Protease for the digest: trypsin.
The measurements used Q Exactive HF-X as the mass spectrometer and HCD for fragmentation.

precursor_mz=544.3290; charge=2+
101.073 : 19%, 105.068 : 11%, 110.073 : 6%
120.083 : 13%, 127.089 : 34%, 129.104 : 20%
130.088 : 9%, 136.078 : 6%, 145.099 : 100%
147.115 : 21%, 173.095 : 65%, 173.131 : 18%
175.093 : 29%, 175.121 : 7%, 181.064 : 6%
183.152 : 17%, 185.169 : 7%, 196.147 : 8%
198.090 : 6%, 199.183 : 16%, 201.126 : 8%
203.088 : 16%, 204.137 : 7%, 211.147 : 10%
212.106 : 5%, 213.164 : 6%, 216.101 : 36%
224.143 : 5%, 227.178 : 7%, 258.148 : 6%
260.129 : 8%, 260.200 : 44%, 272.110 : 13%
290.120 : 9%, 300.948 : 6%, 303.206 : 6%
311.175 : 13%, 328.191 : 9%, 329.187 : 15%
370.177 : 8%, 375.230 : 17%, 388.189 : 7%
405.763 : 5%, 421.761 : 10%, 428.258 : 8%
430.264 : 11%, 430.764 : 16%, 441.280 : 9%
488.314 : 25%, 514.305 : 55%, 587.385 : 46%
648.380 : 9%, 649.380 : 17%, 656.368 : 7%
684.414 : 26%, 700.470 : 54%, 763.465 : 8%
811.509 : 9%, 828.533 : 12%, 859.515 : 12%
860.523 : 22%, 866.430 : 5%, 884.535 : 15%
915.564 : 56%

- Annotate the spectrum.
  147.115 y1
260.200 y2
375.230 y3
488.314 y4
587.385 y5
700.470 y6
828.533 y7
915.564 y8
173.095 b2
260.129 b3
388.189 b4
129.104 y1-H2O
130.088 y1-NH3
811.509 y7-NH3
405.763 y7-H2O²⁺
370.177 b4-H2O
145.099 a2
185.169 internal IV-CO
198.090 internal SQ-H2O
213.164 internal IV
216.101 internal SQ
311.175 internal SQI-H2O
328.191 internal VLD
329.187 internal SQI
428.258 internal SQIV
441.280 internal IVLD
101.073 imm(Q)

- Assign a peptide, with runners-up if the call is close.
  TASQIVLDLK (confident)
Probably mixed in: AMSIGIPNVGK, charge 2, m/z 543.81; its peaks: b2 203.088, y2 204.137, b3 290.120, y3 303.206, y5 514.305, y7 684.414, y9 884.535